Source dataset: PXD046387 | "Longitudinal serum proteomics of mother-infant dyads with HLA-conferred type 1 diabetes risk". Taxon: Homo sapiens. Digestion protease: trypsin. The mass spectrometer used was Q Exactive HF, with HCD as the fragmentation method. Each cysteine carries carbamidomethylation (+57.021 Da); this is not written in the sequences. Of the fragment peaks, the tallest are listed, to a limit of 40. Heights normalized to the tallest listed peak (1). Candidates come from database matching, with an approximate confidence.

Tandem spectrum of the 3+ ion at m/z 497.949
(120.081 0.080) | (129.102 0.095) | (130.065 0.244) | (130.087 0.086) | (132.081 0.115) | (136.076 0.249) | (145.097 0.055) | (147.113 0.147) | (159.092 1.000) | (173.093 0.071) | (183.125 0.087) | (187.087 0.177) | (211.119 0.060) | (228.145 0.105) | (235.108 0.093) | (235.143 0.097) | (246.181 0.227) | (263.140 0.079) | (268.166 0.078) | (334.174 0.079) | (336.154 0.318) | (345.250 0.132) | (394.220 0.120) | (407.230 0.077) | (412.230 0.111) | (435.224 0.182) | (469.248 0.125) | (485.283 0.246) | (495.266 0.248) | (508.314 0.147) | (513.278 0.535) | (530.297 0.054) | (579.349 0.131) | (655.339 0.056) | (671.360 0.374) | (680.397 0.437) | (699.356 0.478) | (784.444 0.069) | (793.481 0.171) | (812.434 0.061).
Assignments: y1 = 147.113 | y2 = 246.181 | y3 = 345.250 | y4 = 508.314 | y5 = 579.349 | y6 = 680.397 | y7 = 793.481 | b2 = 228.145 | b4 = 412.230 | b5 = 513.278 | b6 = 699.356 | b7 = 812.434 | y1-H2O = 129.102 | y1-NH3 = 130.087 | b2-NH3 = 211.119 | b4-H2O = 394.220 | b5-H2O = 495.266 | a5 = 485.283 | a6 = 671.360 | a7 = 784.444 | int TA-CO = 145.097 | int TA = 173.093 | int AY = 235.108 | int YV-CO = 235.143 | int YV = 263.140 | int AYV = 334.174 | int TAY = 336.154 | int TAYV = 435.224 | imm. Y = 136.076 | imm. W = 159.092
Top candidate: RAPSTWLTAYVVK
Est. probability: 99%
Modifications: none
Intensity explained: 85%
Bond coverage: 10 of 12
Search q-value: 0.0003
Protein's organism: Homo sapiens
Observed mass: 1490.825 Da